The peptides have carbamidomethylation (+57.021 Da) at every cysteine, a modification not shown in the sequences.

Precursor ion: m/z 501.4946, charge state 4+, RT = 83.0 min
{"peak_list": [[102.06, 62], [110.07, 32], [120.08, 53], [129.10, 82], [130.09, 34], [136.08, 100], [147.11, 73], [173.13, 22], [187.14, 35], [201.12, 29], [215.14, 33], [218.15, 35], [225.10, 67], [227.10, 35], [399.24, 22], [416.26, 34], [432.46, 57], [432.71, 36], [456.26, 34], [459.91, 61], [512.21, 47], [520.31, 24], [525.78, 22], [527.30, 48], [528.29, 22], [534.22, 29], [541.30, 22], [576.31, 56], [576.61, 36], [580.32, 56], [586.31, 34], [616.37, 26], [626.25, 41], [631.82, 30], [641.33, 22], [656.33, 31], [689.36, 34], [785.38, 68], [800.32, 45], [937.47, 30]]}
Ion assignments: 147.11 [y1+]; 580.32 [y4+]; 937.47 [y7+]; 525.78 [y8++]; 576.31 [y9++]; 689.36 [y11++]; 459.91 [y11+++]; 225.10 [b2+]; 512.21 [b5+]; 626.25 [b6+]; 129.10 [y1-H2O+]; 130.09 [y1-NH3+]; 631.82 [y10-H2O++]; 187.14 [int(TL-CO)]; 215.14 [int(TL)]; 227.10 [int(PE)]; 102.06 [imm. E]; 110.07 [imm. H]; 136.08 [imm. Y]
First choice: SHSAENPETLDEIYNRK
P(correct): 0.99
Other contenders: none
Modified residues: none | Molecular formula: C84H131N25O32 | Calculated mass: 2001.9392 Da | Protein: Serine-protein kinase ATM (ATM, Q13315) | Organism: Homo sapiens | Precursor neutral mass: 2001.949 Da | Order not fixed by the main ion series: S1-H2, S3-E5, P7-E8, D11-I13, Y14-R16

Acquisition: The sample derives from Homo sapiens. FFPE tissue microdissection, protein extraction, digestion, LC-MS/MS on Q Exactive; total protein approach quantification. Recorded for this sample: material: colorectal tissue, microdissected cells (FFPE); clinical group: normal mucosa. Fragmentation | HCD.